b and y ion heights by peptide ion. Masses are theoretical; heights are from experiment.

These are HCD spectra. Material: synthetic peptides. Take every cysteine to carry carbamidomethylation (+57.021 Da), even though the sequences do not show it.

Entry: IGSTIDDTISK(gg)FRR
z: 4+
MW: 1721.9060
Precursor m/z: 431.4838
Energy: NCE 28
m/z  Intensity  Ion
171.113  7  b2
175.119  5  y1
258.145  3  b3
307.519  1  y6^3
359.193  14  b4
360.717  3  y4^2
404.233  72  y5^2
460.775  77  y6^2
472.277  5  b5
511.299  64  y7^2
568.812  68  y8^2
587.304  4  b6
626.326  100  y9^2
682.868  14  y10^2
702.330  7  b7
733.392  8  y11^2
807.458  1  y5
//

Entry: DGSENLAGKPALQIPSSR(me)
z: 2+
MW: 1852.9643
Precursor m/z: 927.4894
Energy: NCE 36
m/z  Intensity  Ion
189.135  4  y1
260.088  2  b3
389.130  1  b4
460.251  21  y4
503.173  4  b5
573.336  7  y5
616.257  10  b6
687.294  2  b7
701.394  4  y6
814.478  4  y7
885.515  4  y8
982.568  100  y9
1110.663  7  y10
1167.684  26  y11
1238.722  20  y12
1351.806  5  y13
1465.849  1  y14
//

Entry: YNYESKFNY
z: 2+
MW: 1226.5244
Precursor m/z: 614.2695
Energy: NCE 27
m/z  Intensity  Ion
182.081  54  y1
278.114  100  b2
296.124  9  y2
441.177  6  b3
443.193  7  y3
570.219  7  b4
571.287  15  y4
658.320  44  y5
787.362  46  y6
932.415  15  b7
950.425  90  y7
1046.458  13  b8
1064.468  24  y8
//

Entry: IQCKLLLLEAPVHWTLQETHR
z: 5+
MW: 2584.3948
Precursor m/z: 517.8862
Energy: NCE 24
m/z  Intensity  Ion
207.116  14  y3^2
242.150  38  b2
312.178  10  y2
322.183  10  b5^2
335.667  10  y5^2
378.725  33  b6^2
402.181  5  b3
403.204  5  y9^3
413.226  14  y3
435.267  33  b7^2
468.577  33  y11^3
491.810  14  b8^2
492.257  48  y12^3
505.962  5  b13^3
530.276  19  b4
535.271  33  y13^3
535.773  19  y8^2
542.268  29  y4
556.331  10  b9^2
572.965  100  y14^3
591.849  10  b10^2
601.671  5  b15^3
604.302  19  y9^2
610.660  33  y15^3
643.360  29  b5
653.836  5  y10^2
670.327  19  y5
702.363  76  y11^2
737.881  71  y12^2
756.444  38  b6
758.439  10  b13^2
802.402  86  y13^2
858.944  24  y14^2
869.528  24  b7
902.003  5  b15^2
//

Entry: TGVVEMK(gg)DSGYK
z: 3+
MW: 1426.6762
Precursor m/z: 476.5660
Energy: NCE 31
m/z  Intensity  Ion
147.113  36  y1
159.076  64  b2
258.145  62  b3
310.176  11  y2
357.213  14  b4
367.198  21  y3
406.201  13  y6^2
454.230  69  y4
471.721  43  y7^2
486.256  11  b5
536.242  15  y8^2
569.257  100  y5
585.777  65  y9^2
617.296  5  b6
635.311  31  y10^2
663.822  22  y11^2
811.394  48  y6
942.435  64  y7
1071.478  56  y8
1170.546  12  y9
//

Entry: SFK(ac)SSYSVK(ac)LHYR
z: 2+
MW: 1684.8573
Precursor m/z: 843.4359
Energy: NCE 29
m/z  Intensity  Ion
175.119  24  y1
338.182  36  y2
405.213  44  b3
475.241  67  y3
492.245  18  b4
588.325  49  y4
641.333  9  y10^2
758.431  69  y5
857.499  28  y6
944.531  100  y7
1107.595  72  y8
1194.627  88  y9
1281.659  96  y10
1348.690  13  b11
1511.753  5  b12
//

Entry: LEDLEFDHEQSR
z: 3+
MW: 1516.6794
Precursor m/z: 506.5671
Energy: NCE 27
m/z  Intensity  Ion
243.134  17  b2
262.151  1  y2
328.659  3  y5^2
358.161  9  b3
386.173  2  y6^2
390.210  3  y3
459.707  10  y7^2
519.252  4  y4
524.228  13  y8^2
580.770  19  y9^2
638.284  100  y10^2
656.311  6  y5
702.805  47  y11^2
771.338  6  y6
918.406  7  y7
1047.449  3  y8
//

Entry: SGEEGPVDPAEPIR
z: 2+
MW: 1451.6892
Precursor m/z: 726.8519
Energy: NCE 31
m/z  Intensity  Ion
145.061  8  b2
175.119  4  y1
274.103  16  b3
385.256  27  y3
403.146  4  b4
460.167  4  b5
497.272  11  y9^2
514.298  5  y4
525.783  5  y10^2
585.336  2  y5
656.289  1  b7
682.388  100  y6
771.316  2  b8
797.415  29  y7
896.484  5  y8
993.536  38  y9
1050.558  38  y10
1068.448  1  b11
1179.600  7  y11
//

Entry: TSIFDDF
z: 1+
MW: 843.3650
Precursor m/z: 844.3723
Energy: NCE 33
m/z  Intensity  Ion
166.086  29  y1
189.087  65  b2
281.113  100  y2
302.171  84  b3
396.140  26  y3
543.209  32  y4
//

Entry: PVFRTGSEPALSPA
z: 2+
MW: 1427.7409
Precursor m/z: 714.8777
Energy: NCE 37
m/z  Intensity  Ion
187.108  100  y2
197.128  7  b2
274.140  19  y3
344.197  2  b3
437.725  6  b8^2
486.251  15  b9^2
500.298  4  b4
521.769  4  b10^2
555.314  2  y6
601.346  2  b5
745.399  3  b7
874.442  30  b8
1042.532  19  b10
1155.616  6  b11
1242.648  9  b12
//

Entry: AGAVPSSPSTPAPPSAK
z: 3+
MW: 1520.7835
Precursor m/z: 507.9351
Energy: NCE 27
m/z  Intensity  Ion
129.066  20  b2
147.113  8  y1
200.103  100  b3
250.147  27  y5^2
299.171  48  b4
334.192  65  y7^2
384.716  11  y8^2
402.235  8  y4
476.759  6  y10^2
499.287  95  y5
520.275  9  y11^2
612.317  73  y13^2
661.851  8  y14^2
667.377  78  y7
768.425  8  y8
855.421  18  b10
952.510  22  y10
1039.542  6  y11
1126.574  7  y12
//

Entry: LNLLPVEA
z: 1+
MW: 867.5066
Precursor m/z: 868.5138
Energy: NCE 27
m/z  Intensity  Ion
219.098  7  y2
228.134  19  b2
318.166  2  y3
341.218  57  b3
415.219  100  y4
454.302  10  b4
528.303  8  y5
551.355  2  b5
650.424  3  b6
779.466  2  b7
//